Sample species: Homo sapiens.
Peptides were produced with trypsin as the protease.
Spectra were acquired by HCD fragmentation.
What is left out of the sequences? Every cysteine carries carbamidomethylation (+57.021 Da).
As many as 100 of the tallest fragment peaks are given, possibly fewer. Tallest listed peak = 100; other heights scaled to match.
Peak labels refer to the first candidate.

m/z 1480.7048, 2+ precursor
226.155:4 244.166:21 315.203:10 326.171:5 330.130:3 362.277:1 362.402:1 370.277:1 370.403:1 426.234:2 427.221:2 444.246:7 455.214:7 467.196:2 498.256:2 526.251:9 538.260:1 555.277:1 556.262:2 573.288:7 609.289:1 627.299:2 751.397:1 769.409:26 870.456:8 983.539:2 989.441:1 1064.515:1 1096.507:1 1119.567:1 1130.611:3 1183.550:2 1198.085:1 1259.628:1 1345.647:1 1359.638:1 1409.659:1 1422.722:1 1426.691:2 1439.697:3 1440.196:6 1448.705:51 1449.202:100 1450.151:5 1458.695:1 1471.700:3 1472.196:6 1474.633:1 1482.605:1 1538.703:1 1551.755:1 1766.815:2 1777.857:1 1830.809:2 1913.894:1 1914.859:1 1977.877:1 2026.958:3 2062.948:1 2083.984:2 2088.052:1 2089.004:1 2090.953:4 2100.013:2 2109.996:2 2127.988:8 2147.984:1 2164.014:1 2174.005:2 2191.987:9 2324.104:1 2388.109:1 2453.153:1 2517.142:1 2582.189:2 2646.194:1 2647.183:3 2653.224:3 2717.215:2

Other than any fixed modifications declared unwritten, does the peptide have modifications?
Yep: oxidation on M4.

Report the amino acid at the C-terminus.
Lysine, K.

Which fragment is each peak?
- 244.17: y2 +PK
- 315.20: y3 +A
- 444.25: y4 +E
- 573.29: y5 +E
- 769.41: y7 +PV
- 870.46: y8 +T
- 983.54: y9 +L
- 1130.61: y10 +F
- 1259.63: y11 +E
- 1422.72: y12 +Y
- 1551.76: y13 +E
- 1777.86: y15 +PE
- 2088.05: y18 +GPR
- 1198.09: y21²⁺ +GSY
- 467.20: b4
- 1183.55: b11
- 1409.66: b13 +PE
- 1538.70: b14 +E
- 1830.81: b16 +YE
- 1977.88: b17 +F
- 989.44: b17²⁺
- 2090.95: b18 +L
- 2191.99: b19 +T
- 1096.51: b19²⁺
- 2388.11: b21 +PV
- 2517.14: b22 +E
- 2646.19: b23 +E
- 2717.22: b24 +A
- 226.16: y2-H2O
- 426.23: y4-H2O
- 427.22: y4-NH3
- 555.28: y5-H2O
- 556.26: y5-NH3
- 751.40: y7-H2O
- 1345.65: b13-CH4SO
- 2026.96: b18-CH4SO
- 2174.01: b19-H2O
- 2453.15: b22-CH4SO
- 2062.95: a18
- 2164.01: a19
- 1448.71: parent-CH4SO²⁺
- 1471.70: parent-H2O²⁺
- 1472.20: parent-NH3²⁺
- 326.17: int(PVE)
- 330.13: int(EEA)
- 455.21: int(PVEE)
- 526.25: int(PVEEA)
- 1449.20: parent-CH4SO²⁺ isotope
- 2647.18: b23 isotope

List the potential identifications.
1) ATFM[+15.9949]VGSYGPRPEEYEFLTPVEEAPK (0.99)

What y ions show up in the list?
y2, y3, y4, y5, y7, y8, y9, y10, y11, y12, y13, y15, y18 and y21.

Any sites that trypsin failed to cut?
Zero missed sites.